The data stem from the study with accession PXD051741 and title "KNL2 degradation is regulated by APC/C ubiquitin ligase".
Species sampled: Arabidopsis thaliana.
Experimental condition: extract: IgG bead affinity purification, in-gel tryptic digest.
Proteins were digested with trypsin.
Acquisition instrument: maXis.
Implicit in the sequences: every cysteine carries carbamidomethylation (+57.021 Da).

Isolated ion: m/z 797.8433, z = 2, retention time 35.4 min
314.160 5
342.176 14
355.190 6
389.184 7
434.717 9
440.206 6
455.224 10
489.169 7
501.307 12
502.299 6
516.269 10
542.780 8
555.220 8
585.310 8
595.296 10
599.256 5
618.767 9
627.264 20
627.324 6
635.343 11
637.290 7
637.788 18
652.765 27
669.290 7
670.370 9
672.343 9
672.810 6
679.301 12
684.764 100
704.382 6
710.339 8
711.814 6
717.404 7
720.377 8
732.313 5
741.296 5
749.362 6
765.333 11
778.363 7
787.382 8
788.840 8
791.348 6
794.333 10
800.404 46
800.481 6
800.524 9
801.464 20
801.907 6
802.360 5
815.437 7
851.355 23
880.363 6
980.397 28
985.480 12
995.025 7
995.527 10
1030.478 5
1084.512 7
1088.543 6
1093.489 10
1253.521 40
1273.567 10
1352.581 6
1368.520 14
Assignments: 1253.521 is y_11, 980.397 is y_9, 851.355 is y_8, 627.264 is y_11 2+, 342.176 is b_3, 679.301 is y_6, 794.333 is y_7, 1093.489 is y_10, 788.840 is precursor-H2O 2+, 1352.581 is y_12, 732.313 is y_13-NH3 2+
Best hit: NQVCIEGN(deam)GSSDWK
Probability correct: 99%
Alternatives: none close
Chemical formula: C65H99N19O26S | Cleavages seen: 7 of 13 | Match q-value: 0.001